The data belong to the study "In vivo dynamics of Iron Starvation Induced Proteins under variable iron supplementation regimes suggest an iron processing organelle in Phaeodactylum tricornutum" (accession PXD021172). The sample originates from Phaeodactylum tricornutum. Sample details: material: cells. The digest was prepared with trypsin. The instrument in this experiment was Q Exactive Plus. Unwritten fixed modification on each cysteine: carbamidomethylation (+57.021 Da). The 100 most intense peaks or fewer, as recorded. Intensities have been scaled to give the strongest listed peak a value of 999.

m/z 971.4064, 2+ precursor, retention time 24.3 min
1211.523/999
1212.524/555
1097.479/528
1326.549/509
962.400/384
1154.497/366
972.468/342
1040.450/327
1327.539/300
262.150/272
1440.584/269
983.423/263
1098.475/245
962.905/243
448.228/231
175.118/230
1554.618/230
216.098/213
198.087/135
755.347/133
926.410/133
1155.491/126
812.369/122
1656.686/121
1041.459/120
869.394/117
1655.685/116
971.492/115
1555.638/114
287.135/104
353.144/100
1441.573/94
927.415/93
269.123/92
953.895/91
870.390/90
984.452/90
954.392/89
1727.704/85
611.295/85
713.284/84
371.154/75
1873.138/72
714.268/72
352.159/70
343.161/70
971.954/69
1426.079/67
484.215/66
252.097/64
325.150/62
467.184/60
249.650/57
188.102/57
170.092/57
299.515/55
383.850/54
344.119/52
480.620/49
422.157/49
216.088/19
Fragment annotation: 175.118 is y1; 262.150 is y2; 448.228 is y3; 611.295 is y4; 755.347 is y6; 812.369 is y7; 869.394 is y8; 926.410 is y9; 983.423 is y10; 1040.450 is y11; 1097.479 is y12; 1154.497 is y13; 1211.523 is y14; 1326.549 is y15; 1440.584 is y16; 1554.618 is y17; 1655.685 is y18; 216.098 is b2; 287.135 is b3; 198.087 is b2-H2O; 269.123 is b3-H2O; 371.154 is b4-NH3; 484.215 is b5-H2O; 713.284 is b7-H2O; 714.268 is b7-NH3; 188.102 is a2; 962.400 is precursor-H2O²⁺; 344.119 is int. NND; 870.390 is y8 iso1; 927.415 is y9 iso1; 962.905 is precursor-H2O²⁺ iso1; 1041.459 is y11 iso1; 1098.475 is y12 iso1; 1155.491 is y13 iso1; 1212.524 is y14 iso1; 1656.686 is y18 iso1
Suggested sequence: QSATNNDGGGGGGGGGSYWSR (0.99)
Calculated mass: 1940.7997 Da
Mass error: -0.8 ppm
Intensity explained: 77%
Backbone bonds with an ion: 18 of 20
Organism: Phaeodactylum tricornutum
Observed mass: 1940.798 Da